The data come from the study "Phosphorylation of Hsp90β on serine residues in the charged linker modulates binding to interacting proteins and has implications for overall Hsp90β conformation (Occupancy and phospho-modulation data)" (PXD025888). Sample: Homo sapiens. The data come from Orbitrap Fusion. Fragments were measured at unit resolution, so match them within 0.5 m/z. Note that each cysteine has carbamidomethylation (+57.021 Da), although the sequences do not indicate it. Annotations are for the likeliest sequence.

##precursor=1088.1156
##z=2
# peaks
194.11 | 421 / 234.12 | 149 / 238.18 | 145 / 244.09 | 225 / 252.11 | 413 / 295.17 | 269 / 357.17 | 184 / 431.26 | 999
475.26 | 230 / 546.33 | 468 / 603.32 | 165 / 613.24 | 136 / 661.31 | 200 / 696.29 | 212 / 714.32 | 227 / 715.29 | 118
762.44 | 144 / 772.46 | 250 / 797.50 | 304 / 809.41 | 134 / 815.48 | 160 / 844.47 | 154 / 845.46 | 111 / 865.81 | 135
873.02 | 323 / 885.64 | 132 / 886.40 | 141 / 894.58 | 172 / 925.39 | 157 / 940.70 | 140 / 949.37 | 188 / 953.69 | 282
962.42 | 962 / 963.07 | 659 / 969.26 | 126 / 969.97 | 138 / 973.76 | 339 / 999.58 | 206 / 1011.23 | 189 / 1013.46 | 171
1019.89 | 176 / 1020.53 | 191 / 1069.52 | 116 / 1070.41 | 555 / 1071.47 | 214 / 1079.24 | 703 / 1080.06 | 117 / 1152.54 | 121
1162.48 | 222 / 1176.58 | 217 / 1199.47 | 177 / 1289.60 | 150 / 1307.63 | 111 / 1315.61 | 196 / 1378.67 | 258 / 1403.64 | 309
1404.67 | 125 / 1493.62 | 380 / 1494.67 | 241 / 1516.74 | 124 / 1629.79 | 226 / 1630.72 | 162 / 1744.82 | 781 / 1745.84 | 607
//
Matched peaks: y2-H2O (234.12), b2 (238.18), y2 (252.11), b3 (295.17), b4 (431.26), y5 (546.33), y6 (661.31), b7 (772.46), y7 (797.50), b14++ or y14-H2O++ (815.48), y15++ (873.02), b8 (886.40), b16++ or y8-H2O (894.58), b17++ (962.42), y17++ (969.97), b9 (999.58), b18++ or y18-H2O++ (1011.23), y9 (1013.46), y18++ (1020.53), p-H2O++ (1079.24), b10 (1162.48), y10 (1176.58), y11 (1289.60), b12 (1378.67), y12 (1403.64), y12 isotope (1404.67), y13 (1516.74), b14 (1629.79), b14 isotope (1630.72), y15 (1744.82), y15 isotope (1745.84)
First choice: K(+8)TGK(+8)PMINLYTDK(+8)DTGK(+8)PK(+8) (confidence 99%)
Modifications: a heavy SILAC label on K1, a heavy SILAC label on K4, a heavy SILAC label on K13, a heavy SILAC label on K17 and a heavy SILAC label on K19 | Precursor error: +0.0 ppm | Explained intensity: 58% | From protein: TATA-binding protein-associated factor 2N (TAF15, Q92804) | Location: 265-283 | Protein's organism: Homo sapiens | Residues whose order the peaks leave open: P5-M6, T11-D12, T15-K17, P18-K19